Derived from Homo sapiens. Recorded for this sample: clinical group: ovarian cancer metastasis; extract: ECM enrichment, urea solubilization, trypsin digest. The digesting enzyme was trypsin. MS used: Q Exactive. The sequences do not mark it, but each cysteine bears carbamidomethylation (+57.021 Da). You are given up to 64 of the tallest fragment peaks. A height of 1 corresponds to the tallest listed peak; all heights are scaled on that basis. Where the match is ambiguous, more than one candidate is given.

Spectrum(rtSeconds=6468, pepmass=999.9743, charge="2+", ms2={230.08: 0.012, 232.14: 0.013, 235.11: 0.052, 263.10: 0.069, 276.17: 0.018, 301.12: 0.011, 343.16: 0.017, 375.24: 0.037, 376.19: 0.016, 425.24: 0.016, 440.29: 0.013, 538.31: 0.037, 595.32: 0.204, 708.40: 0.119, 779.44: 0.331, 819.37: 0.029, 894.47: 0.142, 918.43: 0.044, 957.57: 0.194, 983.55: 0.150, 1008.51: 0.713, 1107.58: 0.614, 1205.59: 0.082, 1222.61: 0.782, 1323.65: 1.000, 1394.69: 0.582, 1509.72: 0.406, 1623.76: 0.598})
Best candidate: DFINDATDVNDALGYVTR [high]
Formula: C86H131N23O32 | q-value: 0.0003 | Source protein: Collagen alpha-1(VI) chain (COL6A1, P12109) | Position in protein: 908-925 | Taxon: Homo sapiens | Measured neutral mass: 1997.934 Da | Residues whose order the peaks leave open: D1-F2, G14-Y15, T17-R18
Marked peaks: 230.08 int(ND), 235.11 a2, 263.10 b2, 276.17 y2, 301.12 int(NDA), 343.16 int(IND), 375.24 y3, 376.19 b3, 595.32 y5, 708.40 y6, 779.44 y7, 894.47 y8, 1008.51 y9, 1107.58 y10, 1205.59 y11-NH3, 1222.61 y11, 1323.65 y12, 1394.69 y13, 1509.72 y14, 1623.76 y15